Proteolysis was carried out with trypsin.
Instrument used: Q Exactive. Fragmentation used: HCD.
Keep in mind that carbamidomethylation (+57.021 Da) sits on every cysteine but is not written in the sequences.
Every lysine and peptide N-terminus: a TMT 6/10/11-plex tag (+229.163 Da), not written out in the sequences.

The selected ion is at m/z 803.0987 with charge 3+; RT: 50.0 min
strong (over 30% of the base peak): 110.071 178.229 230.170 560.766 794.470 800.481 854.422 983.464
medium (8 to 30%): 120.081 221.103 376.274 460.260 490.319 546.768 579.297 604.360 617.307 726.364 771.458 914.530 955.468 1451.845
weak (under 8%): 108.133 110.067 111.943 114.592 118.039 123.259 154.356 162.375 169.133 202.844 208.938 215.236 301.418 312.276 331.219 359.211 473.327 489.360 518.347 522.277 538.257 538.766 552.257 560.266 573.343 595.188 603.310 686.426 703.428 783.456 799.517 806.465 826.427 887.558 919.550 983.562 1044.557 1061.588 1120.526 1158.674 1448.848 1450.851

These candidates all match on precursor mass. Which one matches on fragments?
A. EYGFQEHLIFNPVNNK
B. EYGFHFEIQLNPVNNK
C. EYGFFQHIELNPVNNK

A
Series b and y, matched ions: 16 for A, 10 for B and 10 for C.

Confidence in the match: firm
Fragment assignments: 376.274 = y1, 490.319 = y2, 604.360 = y3, 703.428 = y4, 800.481 = y5, 914.530 = y6, 1061.588 = y7, 359.211 = b1, 522.277 = b2, 579.297 = b3, 726.364 = b4, 854.422 = b5, 983.464 = b6, 1120.526 = b7, 560.766 = b7(2+), 617.307 = b8(2+), 783.456 = y5-NH3, 1044.557 = y7-NH3, 552.257 = b7-NH3(2+), 331.219 = a1, 826.427 = a5, 955.468 = a6, 110.071 = imm(H), 120.081 = imm(F), 230.170 = cleaved tag